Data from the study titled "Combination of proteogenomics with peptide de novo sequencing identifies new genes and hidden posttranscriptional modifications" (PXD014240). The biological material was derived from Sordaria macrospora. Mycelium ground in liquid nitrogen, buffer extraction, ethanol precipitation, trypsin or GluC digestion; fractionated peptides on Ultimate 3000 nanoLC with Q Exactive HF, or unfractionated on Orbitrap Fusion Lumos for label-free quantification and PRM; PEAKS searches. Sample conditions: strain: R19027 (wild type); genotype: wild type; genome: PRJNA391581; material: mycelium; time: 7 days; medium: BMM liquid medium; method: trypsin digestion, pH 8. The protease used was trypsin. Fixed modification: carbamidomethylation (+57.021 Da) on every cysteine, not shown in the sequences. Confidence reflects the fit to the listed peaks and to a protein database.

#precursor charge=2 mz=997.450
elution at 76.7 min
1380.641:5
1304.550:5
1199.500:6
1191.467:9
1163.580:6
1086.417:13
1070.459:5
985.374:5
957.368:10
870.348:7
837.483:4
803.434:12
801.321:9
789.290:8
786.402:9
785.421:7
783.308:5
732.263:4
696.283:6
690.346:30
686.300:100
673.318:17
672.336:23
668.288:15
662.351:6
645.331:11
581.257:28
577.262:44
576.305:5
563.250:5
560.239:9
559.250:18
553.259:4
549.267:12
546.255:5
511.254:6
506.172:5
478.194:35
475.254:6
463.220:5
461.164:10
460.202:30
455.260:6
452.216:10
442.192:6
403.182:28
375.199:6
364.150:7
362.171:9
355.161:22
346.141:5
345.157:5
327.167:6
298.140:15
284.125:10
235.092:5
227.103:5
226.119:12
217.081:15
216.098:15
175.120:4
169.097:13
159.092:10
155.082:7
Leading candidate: NTFDVIITDSSDPEGPAES
Match confidence: 99%
Mods: none
Bond coverage: 10 of 18
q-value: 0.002
Taxon: Sordaria macrospora
Stretches of unproven order: N1-T2, F3-D4, T8-S11, P13-E14, P16-A17, E18-S19
Annotation:
internal GP	155.082
internal PA	169.097
b2+	216.098
y2-H2O+	217.081
internal GPA	226.119
internal PE	227.103
y2+	235.092
internal PEG	284.125
internal PAE	298.140
b3-H2O+	345.157
b3-NH3+	346.141
internal EGPA	355.161
internal FDV	362.171
internal TFD	364.150
y4+	403.182
y5-H2O+	442.192
internal PEGPA	452.216
y5+	460.202
b4-NH3+	461.164
internal TFDV	463.220
internal FDVI	475.254
b4+	478.194
a5+	549.267
b5-H2O+	559.250
b5-NH3+	560.239
b5+	577.262
internal PEGPAE	581.257
a6+	662.351
y7-H2O+	668.288
b6-H2O+	672.336
b6-NH3+	673.318
y7+	686.300
b6+	690.346
b7-H2O+	785.421
b7-NH3+	786.402
y8+	801.321
b7+	803.434
y9-H2O+	870.348
y12+	1191.467
y13+	1304.550